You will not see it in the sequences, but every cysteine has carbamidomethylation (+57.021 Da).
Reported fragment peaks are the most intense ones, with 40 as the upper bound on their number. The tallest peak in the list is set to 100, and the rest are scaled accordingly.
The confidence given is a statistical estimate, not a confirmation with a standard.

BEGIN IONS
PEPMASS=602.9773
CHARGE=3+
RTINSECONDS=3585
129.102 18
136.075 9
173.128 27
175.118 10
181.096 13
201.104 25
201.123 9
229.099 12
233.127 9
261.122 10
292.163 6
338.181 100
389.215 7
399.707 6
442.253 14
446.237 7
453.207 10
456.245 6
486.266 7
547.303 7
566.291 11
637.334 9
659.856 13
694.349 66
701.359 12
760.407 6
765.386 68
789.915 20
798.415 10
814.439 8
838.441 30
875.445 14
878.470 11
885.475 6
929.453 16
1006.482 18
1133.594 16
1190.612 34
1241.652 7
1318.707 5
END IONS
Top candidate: MPPYKGPSAIAGALDYR
Match confidence: confident, 99%
PTMs: none; Elemental formula: C82H127N21O23S; Calculated monoisotopic mass: 1805.9134 Da; Precursor mass error: -1.9 ppm; Intensity explained: 74%; Bonds covered: 13 of 16; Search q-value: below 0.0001; Neutral mass: 1805.910 Da
Matched peaks: [(338.181, "y2+"), (765.386, "y7+"), (694.349, "y6+"), (1190.612, "y12+"), (838.441, "y16++"), (201.104, "a2+"), (789.915, "y15++"), (1133.594, "y11+"), (929.453, "b9+"), (659.856, "y13++"), (229.099, "b2+"), (566.291, "y4+"), (878.470, "y8+"), (453.207, "y3+"), (261.122, "internal PY"), (175.118, "y1+"), (637.334, "y5+"), (233.127, "internal PY-CO"), (136.075, "immonium Y"), (486.266, "internal PPYK"), (389.215, "internal PYK"), (446.237, "internal PYKG"), (292.163, "internal YK"), (1318.707, "y13+")]

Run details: Source organism: Nasonia vitripennis. Digestion of the proteins employed trypsin. Instrument used: Q Exactive HF.